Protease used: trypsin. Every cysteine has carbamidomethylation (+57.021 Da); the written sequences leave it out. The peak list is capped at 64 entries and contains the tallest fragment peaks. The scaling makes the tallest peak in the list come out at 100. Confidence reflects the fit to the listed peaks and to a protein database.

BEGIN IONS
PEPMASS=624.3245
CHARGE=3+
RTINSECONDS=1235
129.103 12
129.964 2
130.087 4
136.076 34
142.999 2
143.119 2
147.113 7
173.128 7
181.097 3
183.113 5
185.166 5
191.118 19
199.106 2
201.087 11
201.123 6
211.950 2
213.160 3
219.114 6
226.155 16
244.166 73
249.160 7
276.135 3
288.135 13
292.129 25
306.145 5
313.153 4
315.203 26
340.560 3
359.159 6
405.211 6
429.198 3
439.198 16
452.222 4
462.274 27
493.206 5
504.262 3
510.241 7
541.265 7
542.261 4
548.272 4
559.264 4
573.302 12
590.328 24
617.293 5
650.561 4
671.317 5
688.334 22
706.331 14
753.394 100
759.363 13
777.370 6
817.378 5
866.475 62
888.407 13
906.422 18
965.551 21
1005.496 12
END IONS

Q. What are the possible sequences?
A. {"FASLESAAEVLYQFAPK": "99%"}

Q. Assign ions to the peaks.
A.
m/z 129.103: y_1-H2O
m/z 130.087: y_1-NH3
m/z 136.076: imm Y
m/z 147.113: y_1
m/z 173.128: int SL-CO
m/z 183.113: int SL-H2O
m/z 185.166: int VL-CO
m/z 191.118: a_2
m/z 201.087: int AE
m/z 201.123: int SL
m/z 213.160: int VL
m/z 219.114: b_2
m/z 226.155: y_2-H2O
m/z 244.166: y_2
m/z 276.135: int QF
m/z 288.135: b_3-H2O
m/z 292.129: int YQ
m/z 306.145: b_3
m/z 315.203: y_3
m/z 359.159: int ESAA
m/z 405.211: int LYQ
m/z 439.198: int YQF
m/z 462.274: y_4
m/z 548.272: b_5
m/z 573.302: y_5-NH3
m/z 590.328: y_5
m/z 617.293: b_6-H2O
m/z 688.334: b_7-H2O
m/z 706.331: b_7
m/z 753.394: y_6
m/z 759.363: b_8-H2O
m/z 777.370: b_8
m/z 866.475: y_7
m/z 888.407: b_9-H2O
m/z 906.422: b_9
m/z 965.551: y_8
m/z 1005.496: b_10

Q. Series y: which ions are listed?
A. y1, y2, y3, y4, y5, y6, y7 and y8.